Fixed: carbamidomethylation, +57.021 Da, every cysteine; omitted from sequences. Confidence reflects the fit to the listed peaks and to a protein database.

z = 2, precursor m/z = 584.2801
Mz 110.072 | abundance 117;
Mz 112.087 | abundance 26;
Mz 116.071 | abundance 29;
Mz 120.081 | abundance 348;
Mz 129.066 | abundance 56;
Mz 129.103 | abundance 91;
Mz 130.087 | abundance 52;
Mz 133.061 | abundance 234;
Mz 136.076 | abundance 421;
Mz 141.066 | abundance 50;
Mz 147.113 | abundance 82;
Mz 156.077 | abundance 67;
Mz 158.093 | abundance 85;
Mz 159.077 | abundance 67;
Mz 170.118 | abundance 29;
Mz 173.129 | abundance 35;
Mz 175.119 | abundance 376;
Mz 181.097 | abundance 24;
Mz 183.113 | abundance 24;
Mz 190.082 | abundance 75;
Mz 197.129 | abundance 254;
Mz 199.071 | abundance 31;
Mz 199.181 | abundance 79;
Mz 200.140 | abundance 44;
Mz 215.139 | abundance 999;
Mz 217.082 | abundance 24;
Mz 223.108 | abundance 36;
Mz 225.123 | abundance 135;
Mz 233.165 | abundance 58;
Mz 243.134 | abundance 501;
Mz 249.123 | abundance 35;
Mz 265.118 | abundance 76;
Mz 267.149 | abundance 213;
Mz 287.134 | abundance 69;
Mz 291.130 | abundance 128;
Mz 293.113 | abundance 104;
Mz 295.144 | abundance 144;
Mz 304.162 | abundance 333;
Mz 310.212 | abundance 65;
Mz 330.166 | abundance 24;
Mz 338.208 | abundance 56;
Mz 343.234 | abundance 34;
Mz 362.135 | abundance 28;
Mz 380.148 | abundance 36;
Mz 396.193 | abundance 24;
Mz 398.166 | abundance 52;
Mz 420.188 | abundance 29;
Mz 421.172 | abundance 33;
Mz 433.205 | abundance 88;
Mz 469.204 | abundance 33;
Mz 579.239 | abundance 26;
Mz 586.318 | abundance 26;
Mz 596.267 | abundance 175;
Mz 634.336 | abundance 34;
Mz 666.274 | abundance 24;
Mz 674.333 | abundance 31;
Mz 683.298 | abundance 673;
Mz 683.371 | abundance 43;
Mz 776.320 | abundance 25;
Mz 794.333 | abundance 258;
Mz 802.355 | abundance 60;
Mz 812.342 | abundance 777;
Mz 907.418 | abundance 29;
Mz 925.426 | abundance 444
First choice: ELIESYEER
Match confidence: 99%
Modifications: none
Formula: C50H78N12O20
Monoisotopic mass: 1166.5455 Da
Precursor error: +0.1 ppm
Share of listed intensity explained: 67%
Bond coverage: 7 of 8
Residues whose order the peaks leave open: E1-L2
Labelled peaks:
Mz 110.072 | abundance 117 | assignment ?;
Mz 112.087 | abundance 26 | assignment imm R-17;
Mz 116.071 | abundance 29 | assignment ?;
Mz 120.081 | abundance 348 | assignment ?;
Mz 129.066 | abundance 56 | assignment ?;
Mz 129.103 | abundance 91 | assignment ?;
Mz 130.087 | abundance 52 | assignment ?;
Mz 133.061 | abundance 234 | assignment ?;
Mz 136.076 | abundance 421 | assignment imm Y;
Mz 141.066 | abundance 50 | assignment ?;
Mz 147.113 | abundance 82 | assignment ?;
Mz 156.077 | abundance 67 | assignment ?;
Mz 158.093 | abundance 85 | assignment y1-17;
Mz 159.077 | abundance 67 | assignment ?;
Mz 170.118 | abundance 29 | assignment ?;
Mz 173.129 | abundance 35 | assignment ?;
Mz 175.119 | abundance 376 | assignment y1;
Mz 181.097 | abundance 24 | assignment ?;
Mz 183.113 | abundance 24 | assignment ?;
Mz 190.082 | abundance 75 | assignment ?;
Mz 197.129 | abundance 254 | assignment ?;
Mz 199.071 | abundance 31 | assignment internal ES-18;
Mz 199.181 | abundance 79 | assignment ?;
Mz 200.140 | abundance 44 | assignment ?;
Mz 215.139 | abundance 999 | assignment a2;
Mz 217.082 | abundance 24 | assignment internal ES;
Mz 223.108 | abundance 36 | assignment ?;
Mz 225.123 | abundance 135 | assignment b2-18;
Mz 233.165 | abundance 58 | assignment ?;
Mz 243.134 | abundance 501 | assignment b2;
Mz 249.123 | abundance 35 | assignment ?;
Mz 265.118 | abundance 76 | assignment internal YE-28;
Mz 267.149 | abundance 213 | assignment ?;
Mz 287.134 | abundance 69 | assignment y2-17;
Mz 291.130 | abundance 128 | assignment ?;
Mz 293.113 | abundance 104 | assignment internal YE;
Mz 295.144 | abundance 144 | assignment ?;
Mz 304.162 | abundance 333 | assignment y2;
Mz 310.212 | abundance 65 | assignment ?;
Mz 330.166 | abundance 24 | assignment internal IES;
Mz 338.208 | abundance 56 | assignment b3-18;
Mz 343.234 | abundance 34 | assignment ?;
Mz 362.135 | abundance 28 | assignment internal ESY-18;
Mz 380.148 | abundance 36 | assignment internal ESY;
Mz 396.193 | abundance 24 | assignment ?;
Mz 398.166 | abundance 52 | assignment ?;
Mz 420.188 | abundance 29 | assignment ?;
Mz 421.172 | abundance 33 | assignment ?;
Mz 433.205 | abundance 88 | assignment y3;
Mz 469.204 | abundance 33 | assignment ?;
Mz 579.239 | abundance 26 | assignment y4-17;
Mz 586.318 | abundance 26 | assignment ?;
Mz 596.267 | abundance 175 | assignment y4;
Mz 634.336 | abundance 34 | assignment ?;
Mz 666.274 | abundance 24 | assignment y5-17;
Mz 674.333 | abundance 31 | assignment ?;
Mz 683.298 | abundance 673 | assignment y5;
Mz 683.371 | abundance 43 | assignment ?;
Mz 776.320 | abundance 25 | assignment ?;
Mz 794.333 | abundance 258 | assignment y6-18;
Mz 802.355 | abundance 60 | assignment ?;
Mz 812.342 | abundance 777 | assignment y6;
Mz 907.418 | abundance 29 | assignment y7-18;
Mz 925.426 | abundance 444 | assignment y7

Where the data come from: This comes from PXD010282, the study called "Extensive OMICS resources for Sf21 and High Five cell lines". The study's record names Spodoptera frugiperda and Trichoplusia ni. Experimental condition: strain: Sf21; material: cells; extract: tryptic peptides, high pH reversed-phase prefractionated; method: MaxQuant Andromeda peak list, HCD FTMS. The protein sample was treated with trypsin for digestion. Fragment peaks have been charge-reduced to 1+ wherever their charge could be determined.